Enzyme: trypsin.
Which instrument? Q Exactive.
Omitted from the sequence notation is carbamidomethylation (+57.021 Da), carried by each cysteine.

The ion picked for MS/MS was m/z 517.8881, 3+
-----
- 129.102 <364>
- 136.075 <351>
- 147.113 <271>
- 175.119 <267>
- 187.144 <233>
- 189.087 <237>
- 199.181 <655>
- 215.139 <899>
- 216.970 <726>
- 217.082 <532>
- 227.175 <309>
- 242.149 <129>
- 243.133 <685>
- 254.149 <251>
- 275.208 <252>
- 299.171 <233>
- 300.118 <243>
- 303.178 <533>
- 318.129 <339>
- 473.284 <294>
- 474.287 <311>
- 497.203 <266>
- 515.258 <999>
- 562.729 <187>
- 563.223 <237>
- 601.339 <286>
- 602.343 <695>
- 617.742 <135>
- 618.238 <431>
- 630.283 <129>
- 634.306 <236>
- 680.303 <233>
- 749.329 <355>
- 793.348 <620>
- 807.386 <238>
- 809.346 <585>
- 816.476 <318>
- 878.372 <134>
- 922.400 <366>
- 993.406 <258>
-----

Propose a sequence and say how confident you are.
EGLQMDEDDDEKK
Est. probability: 99%

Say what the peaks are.
y1-H2O (129.102), y1 (147.113), y2 (275.208), y8^2+ (497.203), y9^2+ (562.729), y10-H2O^2+ (617.742), y10-NH3^2+ (618.238), y5 (634.306), y6 (749.329), y7 (878.372), y8 (993.406)